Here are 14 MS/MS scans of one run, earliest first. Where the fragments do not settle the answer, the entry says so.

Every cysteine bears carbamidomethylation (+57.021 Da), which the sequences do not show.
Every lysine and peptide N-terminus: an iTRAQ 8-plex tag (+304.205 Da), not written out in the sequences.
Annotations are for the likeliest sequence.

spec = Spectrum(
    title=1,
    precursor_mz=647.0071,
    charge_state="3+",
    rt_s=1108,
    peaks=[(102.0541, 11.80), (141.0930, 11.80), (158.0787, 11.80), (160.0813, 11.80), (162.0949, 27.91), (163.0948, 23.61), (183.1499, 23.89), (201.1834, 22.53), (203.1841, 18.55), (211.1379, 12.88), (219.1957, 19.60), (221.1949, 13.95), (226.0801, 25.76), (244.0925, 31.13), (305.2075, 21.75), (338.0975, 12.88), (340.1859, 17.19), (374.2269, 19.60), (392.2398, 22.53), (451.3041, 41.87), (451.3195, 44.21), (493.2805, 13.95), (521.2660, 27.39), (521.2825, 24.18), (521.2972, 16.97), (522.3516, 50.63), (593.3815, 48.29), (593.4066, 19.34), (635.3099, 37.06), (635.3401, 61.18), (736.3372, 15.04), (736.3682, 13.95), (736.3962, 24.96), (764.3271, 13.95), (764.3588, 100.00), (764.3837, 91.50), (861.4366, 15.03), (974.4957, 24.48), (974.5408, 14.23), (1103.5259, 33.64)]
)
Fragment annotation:
764.3837: b4
635.3401: b3
522.3516: y2
593.3815: y3
451.3195: y1
1103.5259: b7
974.4957: b6
521.2825: b2
392.2398: b1
340.1859: int. EPI
861.4366: b5
493.2805: a2
736.3682: a4
102.0541: imm. E
Best match: SENEPIENEAAK
P(correct): 99%
Modifications: only the fixed ones; Theoretical neutral mass: 1938.0156 Da; Intensity explained: 43%; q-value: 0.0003

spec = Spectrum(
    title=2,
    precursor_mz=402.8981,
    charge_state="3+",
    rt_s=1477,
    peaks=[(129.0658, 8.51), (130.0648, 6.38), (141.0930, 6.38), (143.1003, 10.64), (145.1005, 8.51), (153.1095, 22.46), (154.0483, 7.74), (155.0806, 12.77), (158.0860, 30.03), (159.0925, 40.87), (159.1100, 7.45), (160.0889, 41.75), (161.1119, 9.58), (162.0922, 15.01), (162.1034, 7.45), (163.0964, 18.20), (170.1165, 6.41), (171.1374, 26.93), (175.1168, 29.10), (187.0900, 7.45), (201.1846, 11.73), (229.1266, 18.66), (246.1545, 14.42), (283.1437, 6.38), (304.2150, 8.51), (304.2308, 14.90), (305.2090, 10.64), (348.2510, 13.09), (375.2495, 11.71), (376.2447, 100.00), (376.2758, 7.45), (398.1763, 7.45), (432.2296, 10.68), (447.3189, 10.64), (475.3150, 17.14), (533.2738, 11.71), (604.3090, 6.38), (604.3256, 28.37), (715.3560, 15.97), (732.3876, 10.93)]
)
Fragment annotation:
376.2447: b1
159.0925: imm. W
175.1168: y1
604.3256: y5
229.1266: y2-NH3
475.3150: b2
715.3560: y6-NH3
246.1545: y2
348.2510: a1
533.2738: y4
732.3876: y6
432.2296: y3
305.2090: tag ion
447.3189: a2
Best match: AVQATWAR
P(correct): 99%
Modifications: only the fixed ones; Theoretical neutral mass: 1205.6824 Da; Intensity explained: 50%; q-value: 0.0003

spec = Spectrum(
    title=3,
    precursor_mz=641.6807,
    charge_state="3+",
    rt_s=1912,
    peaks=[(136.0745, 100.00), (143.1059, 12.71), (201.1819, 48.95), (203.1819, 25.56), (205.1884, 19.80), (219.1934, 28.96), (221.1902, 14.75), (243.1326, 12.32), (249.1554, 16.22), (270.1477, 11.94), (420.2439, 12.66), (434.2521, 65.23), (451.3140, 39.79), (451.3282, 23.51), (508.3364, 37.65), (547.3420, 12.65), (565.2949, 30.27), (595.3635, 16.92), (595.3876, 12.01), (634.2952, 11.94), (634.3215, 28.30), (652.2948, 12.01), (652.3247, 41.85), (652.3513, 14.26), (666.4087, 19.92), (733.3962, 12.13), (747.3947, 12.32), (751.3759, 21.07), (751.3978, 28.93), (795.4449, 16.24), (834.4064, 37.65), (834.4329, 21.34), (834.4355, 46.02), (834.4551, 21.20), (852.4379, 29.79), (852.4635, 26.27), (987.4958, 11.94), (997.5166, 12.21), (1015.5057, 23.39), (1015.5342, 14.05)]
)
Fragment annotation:
136.0745: imm. Y
434.2521: b1
652.3247: b3
451.3140: y1
508.3364: y2
565.2949: b2
852.4379: b5
751.3978: b4
634.3215: b3-H2O
1015.5057: b6
834.4329: b5-H2O
666.4087: y4
595.3635: y3
795.4449: y5
243.1326: int. IE
Best match: EMSVTYIEASGK
P(correct): 99%
Modifications: only the fixed ones; Theoretical neutral mass: 1922.0280 Da; Intensity explained: 51%; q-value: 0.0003

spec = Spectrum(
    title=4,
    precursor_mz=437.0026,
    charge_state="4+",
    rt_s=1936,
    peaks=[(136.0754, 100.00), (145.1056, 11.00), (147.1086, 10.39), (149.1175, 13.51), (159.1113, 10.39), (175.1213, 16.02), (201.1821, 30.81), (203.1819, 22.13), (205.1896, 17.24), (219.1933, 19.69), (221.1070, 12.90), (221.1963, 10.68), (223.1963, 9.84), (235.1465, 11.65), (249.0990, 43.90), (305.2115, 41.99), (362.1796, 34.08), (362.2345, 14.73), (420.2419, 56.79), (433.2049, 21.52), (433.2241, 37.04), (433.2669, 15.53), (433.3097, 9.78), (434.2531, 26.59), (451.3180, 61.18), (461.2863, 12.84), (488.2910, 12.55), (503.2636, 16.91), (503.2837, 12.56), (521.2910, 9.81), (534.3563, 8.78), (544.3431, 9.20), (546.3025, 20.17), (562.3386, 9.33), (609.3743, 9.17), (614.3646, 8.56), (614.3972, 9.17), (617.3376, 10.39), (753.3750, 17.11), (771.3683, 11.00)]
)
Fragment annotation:
451.3180: y1
420.2419: b1
305.2115: tag ion
433.3097: y1-H2O
534.3563: y2-CH4SO
Best match: DVSSVELLM[+15.9949]K
P(correct): 60%

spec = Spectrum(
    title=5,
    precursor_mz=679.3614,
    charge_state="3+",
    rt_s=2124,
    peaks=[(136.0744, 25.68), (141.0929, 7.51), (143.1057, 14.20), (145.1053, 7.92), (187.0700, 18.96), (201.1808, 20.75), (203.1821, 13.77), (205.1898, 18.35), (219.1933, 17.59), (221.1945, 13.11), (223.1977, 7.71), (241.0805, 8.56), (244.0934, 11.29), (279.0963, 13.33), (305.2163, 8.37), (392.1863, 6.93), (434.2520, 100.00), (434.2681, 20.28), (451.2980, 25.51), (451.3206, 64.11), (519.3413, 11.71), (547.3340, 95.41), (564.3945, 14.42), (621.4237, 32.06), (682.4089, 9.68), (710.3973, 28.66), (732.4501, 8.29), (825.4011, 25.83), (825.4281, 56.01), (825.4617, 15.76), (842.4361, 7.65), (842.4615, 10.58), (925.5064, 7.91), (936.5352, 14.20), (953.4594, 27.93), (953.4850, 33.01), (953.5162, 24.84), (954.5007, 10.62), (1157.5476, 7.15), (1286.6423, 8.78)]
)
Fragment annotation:
434.2520: b1
547.3340: b2
451.3206: y1
825.4281: b4
953.4850: b5
621.4237: y3
710.3973: b3
136.0744: imm. Y
187.0700: int. GE
564.3945: y2
936.5352: y6
279.0963: int. YD
519.3413: a2
244.0934: int. DQ
682.4089: a3
1286.6423: b8
732.4501: y4-H2O
Best match: EIYDQFGEEGLK
P(correct): 99%
Modifications: only the fixed ones; Theoretical neutral mass: 2035.0723 Da; Intensity explained: 62%; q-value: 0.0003

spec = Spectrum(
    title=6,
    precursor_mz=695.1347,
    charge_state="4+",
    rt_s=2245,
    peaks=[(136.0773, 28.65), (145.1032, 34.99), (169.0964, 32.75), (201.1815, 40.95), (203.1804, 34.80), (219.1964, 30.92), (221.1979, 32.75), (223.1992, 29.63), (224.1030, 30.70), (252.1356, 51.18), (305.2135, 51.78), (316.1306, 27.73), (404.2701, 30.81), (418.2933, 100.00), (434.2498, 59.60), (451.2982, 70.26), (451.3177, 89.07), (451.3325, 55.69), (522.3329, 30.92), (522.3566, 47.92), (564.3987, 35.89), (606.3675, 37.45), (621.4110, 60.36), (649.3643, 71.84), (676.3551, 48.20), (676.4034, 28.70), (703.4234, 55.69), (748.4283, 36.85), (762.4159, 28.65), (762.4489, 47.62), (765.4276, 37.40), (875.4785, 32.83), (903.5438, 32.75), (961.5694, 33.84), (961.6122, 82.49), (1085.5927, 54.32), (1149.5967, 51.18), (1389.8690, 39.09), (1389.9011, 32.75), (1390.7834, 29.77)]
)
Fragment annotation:
418.2933: b1
451.3177: y1
961.6122: y7
649.3643: b3
305.2135: tag ion
1149.5967: b8
522.3566: y2
762.4489: b4
404.2701: y5^2
Best match: ICAINSEGVGEPATIPGSVVAK
P(correct): 90%
Modifications: only the fixed ones; Theoretical neutral mass: 2776.5254 Da; Intensity explained: 32%; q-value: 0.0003

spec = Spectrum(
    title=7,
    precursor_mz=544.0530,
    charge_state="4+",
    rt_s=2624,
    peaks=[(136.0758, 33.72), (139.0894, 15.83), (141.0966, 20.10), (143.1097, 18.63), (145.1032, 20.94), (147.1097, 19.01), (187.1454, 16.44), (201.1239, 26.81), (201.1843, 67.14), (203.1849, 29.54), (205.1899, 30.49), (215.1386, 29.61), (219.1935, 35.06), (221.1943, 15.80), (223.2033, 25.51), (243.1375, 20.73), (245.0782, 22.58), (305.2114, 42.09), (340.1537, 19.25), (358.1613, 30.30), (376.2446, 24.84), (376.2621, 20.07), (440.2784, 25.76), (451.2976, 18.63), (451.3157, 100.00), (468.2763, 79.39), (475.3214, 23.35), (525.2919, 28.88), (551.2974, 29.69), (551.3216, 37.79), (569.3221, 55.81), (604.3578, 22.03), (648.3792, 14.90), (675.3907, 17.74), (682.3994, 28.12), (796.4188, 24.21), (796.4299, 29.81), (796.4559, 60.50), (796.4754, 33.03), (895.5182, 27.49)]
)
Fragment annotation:
451.3157: y1
468.2763: b1
796.4559: b4
569.3221: b2
305.2114: tag ion
551.3216: b2-H2O
136.0758: imm. Y
358.1613: int. LED
682.3994: b3
895.5182: b5
440.2784: a1
Best match: YTLNVLEDLGDGQK
P(correct): 90%
Modifications: only the fixed ones; Theoretical neutral mass: 2172.1888 Da; Intensity explained: 42%; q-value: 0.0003

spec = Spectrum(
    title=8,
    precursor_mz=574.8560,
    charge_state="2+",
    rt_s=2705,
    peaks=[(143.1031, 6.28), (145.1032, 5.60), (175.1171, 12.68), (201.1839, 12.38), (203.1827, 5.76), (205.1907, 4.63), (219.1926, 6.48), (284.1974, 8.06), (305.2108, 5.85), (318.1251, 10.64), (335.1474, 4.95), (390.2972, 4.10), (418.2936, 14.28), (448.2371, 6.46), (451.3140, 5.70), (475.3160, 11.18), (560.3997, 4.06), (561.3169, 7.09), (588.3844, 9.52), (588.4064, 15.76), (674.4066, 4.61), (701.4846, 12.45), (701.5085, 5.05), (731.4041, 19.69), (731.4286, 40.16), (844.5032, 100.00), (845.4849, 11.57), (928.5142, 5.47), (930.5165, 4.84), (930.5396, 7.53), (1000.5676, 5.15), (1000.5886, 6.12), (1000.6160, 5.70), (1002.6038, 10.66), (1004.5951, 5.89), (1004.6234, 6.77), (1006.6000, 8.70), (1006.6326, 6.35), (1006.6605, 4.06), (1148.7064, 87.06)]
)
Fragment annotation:
1148.7064: precursor
731.4286: y6
588.4064: b3
418.2936: b1
175.1171: y1
701.4846: b4
475.3160: b2
318.1251: y2-NH3
284.1974: int. GLL
561.3169: y4
448.2371: y3
305.2108: tag ion
335.1474: y2
674.4066: y5
390.2972: a1
560.3997: a3
Best match: LGLLLCR
P(correct): 99%
Modifications: only the fixed ones; Theoretical neutral mass: 1147.7054 Da; Intensity explained: 48%; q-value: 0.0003

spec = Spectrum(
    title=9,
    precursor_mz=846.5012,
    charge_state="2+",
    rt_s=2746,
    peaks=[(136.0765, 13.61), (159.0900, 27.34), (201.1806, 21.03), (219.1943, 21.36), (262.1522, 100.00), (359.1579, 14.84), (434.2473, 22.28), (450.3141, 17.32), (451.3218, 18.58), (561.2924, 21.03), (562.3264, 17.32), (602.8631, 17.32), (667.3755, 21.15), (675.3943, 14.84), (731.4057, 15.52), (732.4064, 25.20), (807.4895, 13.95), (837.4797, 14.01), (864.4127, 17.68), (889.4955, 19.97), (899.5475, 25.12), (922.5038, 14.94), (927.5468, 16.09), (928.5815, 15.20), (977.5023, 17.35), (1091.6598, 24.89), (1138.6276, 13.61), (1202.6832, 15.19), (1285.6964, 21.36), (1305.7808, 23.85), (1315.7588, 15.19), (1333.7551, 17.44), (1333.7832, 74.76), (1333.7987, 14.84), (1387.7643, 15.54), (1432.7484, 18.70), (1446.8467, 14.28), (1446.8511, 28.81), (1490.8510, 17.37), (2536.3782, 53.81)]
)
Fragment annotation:
1333.7832: b9
1446.8511: b10
1091.6598: b7
1305.7808: a9
667.3755: b9^2
602.8631: b8^2
928.5815: b6
1315.7588: b9-H2O
837.4797: precursor-H2O^2
136.0765: imm. Y
Best match: GRVPITYLELLN
P(correct): 90%
Modifications: only the fixed ones; Theoretical neutral mass: 1690.9925 Da; Intensity explained: 27%; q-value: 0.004

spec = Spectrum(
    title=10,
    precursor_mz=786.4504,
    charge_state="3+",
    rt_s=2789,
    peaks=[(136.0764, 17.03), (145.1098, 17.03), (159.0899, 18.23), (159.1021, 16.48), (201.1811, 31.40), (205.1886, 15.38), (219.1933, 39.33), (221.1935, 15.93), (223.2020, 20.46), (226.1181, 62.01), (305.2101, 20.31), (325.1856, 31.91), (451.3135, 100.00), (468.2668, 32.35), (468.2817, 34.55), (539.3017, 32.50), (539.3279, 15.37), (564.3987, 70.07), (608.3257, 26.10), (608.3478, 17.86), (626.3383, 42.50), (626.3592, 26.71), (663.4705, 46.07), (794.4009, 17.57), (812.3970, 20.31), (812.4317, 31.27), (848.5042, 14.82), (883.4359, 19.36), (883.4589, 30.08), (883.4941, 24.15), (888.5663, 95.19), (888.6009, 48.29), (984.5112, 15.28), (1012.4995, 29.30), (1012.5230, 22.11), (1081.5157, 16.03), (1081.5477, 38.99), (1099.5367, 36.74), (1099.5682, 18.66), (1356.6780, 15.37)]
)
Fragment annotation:
451.3135: y1
888.5663: y5
564.3987: y2
226.1181: int. PQ
663.4705: y3
626.3383: b3
1099.5367: b7
468.2817: b1
325.1856: int. PQV
812.4317: b4
883.4589: b5
1012.4995: b6
608.3257: b3-H2O
305.2101: tag ion
159.0899: imm. W
794.4009: b4-H2O
136.0764: imm. Y
1081.5157: b7-H2O
1356.6780: b10
984.5112: a6
Best match: YASWAESVTGLPQVIK
P(correct): 99%
Modifications: only the fixed ones; Theoretical neutral mass: 2356.3252 Da; Intensity explained: 61%; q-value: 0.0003

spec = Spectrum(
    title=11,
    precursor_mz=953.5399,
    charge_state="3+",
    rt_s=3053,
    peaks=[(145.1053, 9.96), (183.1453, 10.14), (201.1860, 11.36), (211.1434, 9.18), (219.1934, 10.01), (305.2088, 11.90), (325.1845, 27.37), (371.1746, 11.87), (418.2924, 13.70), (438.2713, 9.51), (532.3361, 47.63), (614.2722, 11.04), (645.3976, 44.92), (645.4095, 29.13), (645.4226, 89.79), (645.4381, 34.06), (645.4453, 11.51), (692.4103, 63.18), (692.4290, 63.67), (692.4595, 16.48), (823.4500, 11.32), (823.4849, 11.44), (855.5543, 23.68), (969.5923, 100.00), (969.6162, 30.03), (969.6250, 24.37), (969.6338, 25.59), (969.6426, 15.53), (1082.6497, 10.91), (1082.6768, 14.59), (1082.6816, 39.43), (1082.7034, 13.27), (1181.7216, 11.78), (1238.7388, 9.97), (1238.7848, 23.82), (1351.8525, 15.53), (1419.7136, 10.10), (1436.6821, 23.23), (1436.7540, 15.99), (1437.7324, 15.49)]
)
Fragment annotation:
969.5923: b6
645.4226: b3
692.4290: y4
532.3361: b2
1082.6816: b7
325.1845: int. NLP
1238.7848: b9
855.5543: b5
1436.6821: y10
1351.8525: b10
418.2924: b1
305.2088: tag ion
371.1746: int. PLC
823.4500: y5
1419.7136: y10-NH3
438.2713: int. NLPI
211.1434: int. LP
Best match: LNLPINIVGLAPLCENMPSGK
P(correct): 99%
Modifications: only the fixed ones; Theoretical neutral mass: 2857.6019 Da; Intensity explained: 54%; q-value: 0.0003

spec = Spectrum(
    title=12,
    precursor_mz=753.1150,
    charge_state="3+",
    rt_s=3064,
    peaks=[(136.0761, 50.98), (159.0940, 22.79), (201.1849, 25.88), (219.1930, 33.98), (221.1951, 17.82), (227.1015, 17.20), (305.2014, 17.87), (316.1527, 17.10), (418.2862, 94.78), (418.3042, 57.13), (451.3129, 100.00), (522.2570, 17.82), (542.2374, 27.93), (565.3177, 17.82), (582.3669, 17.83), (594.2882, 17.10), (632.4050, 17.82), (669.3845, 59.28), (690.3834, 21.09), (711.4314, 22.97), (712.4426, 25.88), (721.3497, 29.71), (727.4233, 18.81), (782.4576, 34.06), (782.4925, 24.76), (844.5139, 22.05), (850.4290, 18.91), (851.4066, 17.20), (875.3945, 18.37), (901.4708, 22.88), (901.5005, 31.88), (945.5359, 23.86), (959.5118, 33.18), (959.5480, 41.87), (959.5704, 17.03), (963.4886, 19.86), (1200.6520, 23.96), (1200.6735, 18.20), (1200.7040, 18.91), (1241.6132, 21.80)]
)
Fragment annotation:
451.3129: y1
418.3042: b1
901.5005: b6
1241.6132: b9
Best match: IVDGPDPENIILILK
P(correct): 90%
Modifications: only the fixed ones; Theoretical neutral mass: 2256.3554 Da; Intensity explained: 18%; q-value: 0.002

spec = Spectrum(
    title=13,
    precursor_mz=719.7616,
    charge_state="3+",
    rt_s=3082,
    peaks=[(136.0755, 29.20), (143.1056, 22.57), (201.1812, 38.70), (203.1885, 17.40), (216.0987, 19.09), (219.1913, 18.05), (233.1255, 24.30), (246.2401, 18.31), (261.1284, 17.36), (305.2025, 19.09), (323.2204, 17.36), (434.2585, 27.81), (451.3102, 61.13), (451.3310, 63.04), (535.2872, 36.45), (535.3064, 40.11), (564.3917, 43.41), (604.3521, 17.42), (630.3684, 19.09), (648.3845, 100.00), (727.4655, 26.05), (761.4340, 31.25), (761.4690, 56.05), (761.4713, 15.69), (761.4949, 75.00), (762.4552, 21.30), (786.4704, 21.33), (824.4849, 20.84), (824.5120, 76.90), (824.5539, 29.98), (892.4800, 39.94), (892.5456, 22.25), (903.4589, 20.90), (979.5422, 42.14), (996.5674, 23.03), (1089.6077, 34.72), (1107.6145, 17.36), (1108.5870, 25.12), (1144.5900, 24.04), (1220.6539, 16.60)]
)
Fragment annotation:
648.3845: b3
824.5120: y4
451.3102: y1
564.3917: y2
979.5422: b6
535.3064: b2
1089.6077: b7-H2O
136.0755: imm. Y
434.2585: b1
727.4655: y3
216.0987: int. SQ
630.3684: b3-H2O
1107.6145: b7
761.4713: b4
Best match: ETIIMSQILPYIK
P(correct): 99%
Modifications: only the fixed ones; Theoretical neutral mass: 2156.2740 Da; Intensity explained: 43%; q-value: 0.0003

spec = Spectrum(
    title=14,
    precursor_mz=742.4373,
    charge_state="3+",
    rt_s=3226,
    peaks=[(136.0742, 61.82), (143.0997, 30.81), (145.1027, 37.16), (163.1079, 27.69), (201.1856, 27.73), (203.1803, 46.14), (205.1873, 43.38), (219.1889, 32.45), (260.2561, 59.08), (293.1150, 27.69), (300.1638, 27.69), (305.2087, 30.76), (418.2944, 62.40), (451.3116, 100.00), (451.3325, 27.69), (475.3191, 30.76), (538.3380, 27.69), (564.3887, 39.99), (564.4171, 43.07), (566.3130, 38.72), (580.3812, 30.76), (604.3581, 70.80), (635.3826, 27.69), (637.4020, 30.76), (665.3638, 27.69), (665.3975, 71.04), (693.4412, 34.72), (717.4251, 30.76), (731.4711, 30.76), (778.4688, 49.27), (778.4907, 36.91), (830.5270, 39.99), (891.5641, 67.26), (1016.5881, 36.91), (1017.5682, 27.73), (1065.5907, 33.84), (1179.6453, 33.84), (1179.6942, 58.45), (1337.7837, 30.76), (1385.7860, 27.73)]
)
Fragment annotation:
451.3116: y1
665.3975: b3
891.5641: b5
136.0742: imm. Y
778.4688: b4
566.3130: b2
637.4020: a3
1385.7860: b9
538.3380: a2
Best match: FNVLLTTYEYIIK
P(correct): 98%
Modifications: only the fixed ones; Theoretical neutral mass: 2224.2969 Da; Intensity explained: 29%; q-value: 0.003

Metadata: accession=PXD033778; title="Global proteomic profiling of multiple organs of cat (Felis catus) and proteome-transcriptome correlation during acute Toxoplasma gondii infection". This one is from Felis catus. Recorded for this sample: time: 7 days post-infection. enzyme=trypsin. Instrument: TripleTOF 5600.